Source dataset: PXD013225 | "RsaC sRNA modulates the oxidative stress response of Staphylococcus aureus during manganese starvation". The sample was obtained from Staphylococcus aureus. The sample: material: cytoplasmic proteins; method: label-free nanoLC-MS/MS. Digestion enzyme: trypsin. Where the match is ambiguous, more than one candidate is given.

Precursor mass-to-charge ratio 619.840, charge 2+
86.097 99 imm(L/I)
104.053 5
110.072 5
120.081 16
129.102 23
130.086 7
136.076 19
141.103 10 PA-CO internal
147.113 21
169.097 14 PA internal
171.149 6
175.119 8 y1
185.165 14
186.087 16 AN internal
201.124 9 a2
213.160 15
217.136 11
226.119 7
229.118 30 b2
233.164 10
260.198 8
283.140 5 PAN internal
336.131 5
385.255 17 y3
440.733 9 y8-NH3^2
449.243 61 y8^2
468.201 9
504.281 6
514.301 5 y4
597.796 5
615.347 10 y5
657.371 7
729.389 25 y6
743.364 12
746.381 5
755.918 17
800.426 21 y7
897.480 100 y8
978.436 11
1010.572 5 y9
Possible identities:
1) LDIPANTEPIR (confident)
Elemental formula: C54H91N15O18 | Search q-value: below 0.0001 | Protein: Peptidase T (pepT, P65805) | Position in protein: 343-353 | Organism: Staphylococcus aureus | Stretches of unproven order: L1-D2, P9-I10